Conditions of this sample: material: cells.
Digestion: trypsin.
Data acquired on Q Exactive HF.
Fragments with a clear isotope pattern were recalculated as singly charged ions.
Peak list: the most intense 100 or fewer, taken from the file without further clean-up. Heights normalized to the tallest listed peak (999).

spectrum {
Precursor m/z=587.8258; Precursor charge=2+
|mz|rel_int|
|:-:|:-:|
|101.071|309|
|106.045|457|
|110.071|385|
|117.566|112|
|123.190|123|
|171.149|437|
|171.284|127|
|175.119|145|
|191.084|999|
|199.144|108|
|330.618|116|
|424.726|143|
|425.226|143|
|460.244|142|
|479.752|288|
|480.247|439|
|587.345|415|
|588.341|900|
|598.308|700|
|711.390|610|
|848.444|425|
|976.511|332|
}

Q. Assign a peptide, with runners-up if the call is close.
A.
#1 VVQHLSHAQR [very strong, 99%]

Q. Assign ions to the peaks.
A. [(101.071, "imm(Q)"), (110.071, "imm(H)"), (171.149, "a2"), (175.119, "y1"), (199.144, "b2"), (424.726, "y7^2+"), (425.226, "y7^2+ iso1"), (479.752, "y8-H2O^2+"), (480.247, "y8-NH3^2+"), (598.308, "y5"), (711.390, "y6"), (848.444, "y7"), (976.511, "y8")]

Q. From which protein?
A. Acylamidase (aam4, A0ABY3Z671), residues 325 to 334.

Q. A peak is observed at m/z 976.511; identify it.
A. Assignment for m/z 976.511: y8, i.e. the last 8 residues (QHLSHAQR), charge 1+.

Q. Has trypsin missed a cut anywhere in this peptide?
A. Zero.

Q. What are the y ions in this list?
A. y1, y5, y6, y7 and y8.